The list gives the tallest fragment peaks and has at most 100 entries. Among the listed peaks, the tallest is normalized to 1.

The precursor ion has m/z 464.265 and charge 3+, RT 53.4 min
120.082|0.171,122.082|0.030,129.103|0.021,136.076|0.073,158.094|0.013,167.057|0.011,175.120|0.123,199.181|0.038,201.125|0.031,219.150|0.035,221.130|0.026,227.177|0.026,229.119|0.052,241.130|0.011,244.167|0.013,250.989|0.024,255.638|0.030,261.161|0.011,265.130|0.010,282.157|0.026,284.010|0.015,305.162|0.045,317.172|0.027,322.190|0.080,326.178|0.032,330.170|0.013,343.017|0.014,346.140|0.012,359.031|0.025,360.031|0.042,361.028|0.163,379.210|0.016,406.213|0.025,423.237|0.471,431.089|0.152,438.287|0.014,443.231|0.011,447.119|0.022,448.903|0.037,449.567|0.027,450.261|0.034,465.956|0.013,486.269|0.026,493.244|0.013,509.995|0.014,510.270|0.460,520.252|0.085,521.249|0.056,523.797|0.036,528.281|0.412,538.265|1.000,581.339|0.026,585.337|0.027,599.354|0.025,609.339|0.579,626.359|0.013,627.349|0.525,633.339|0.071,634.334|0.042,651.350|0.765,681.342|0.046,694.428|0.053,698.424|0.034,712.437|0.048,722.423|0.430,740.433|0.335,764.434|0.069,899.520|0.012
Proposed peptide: (ac)-TRIDVLLDTFR
Confidence in the match: high, 99%
Modifications: acetylation on the N-terminus
Theoretical neutral mass: 1389.7616 Da
Intensity explained: 83%
Backbone bonds with an ion: 7 of 10
Protein's organism: Homo sapiens
Interpreted peaks: y1 = 175.12; y2 = 322.19; y3 = 423.24; y4 = 538.27; y5 = 651.35; y5(2+) = 326.18; y6 = 764.43; b4 = 528.28; b5 = 627.35; b6 = 740.43; y1-NH3 = 158.09; y2-NH3 = 305.16; y3-NH3 = 406.21; y4-H2O = 520.25; y5-H2O = 633.34; y5-H2O(2+) = 317.17; b2-H2O = 282.16; b4-H2O = 510.27; b4-H2O(2+) = 255.64; b5-H2O = 609.34; b6-H2O = 722.42; a5 = 599.35; a6 = 712.44; internal LL-CO = 199.18; internal ID-CO = 201.13; internal LL = 227.18; internal ID = 229.12; internal LDT = 330.17; immonium F = 120.08

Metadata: In terms of species, the sample is from Homo sapiens. Peptides were produced with trypsin as the protease. Fragmentation | HCD.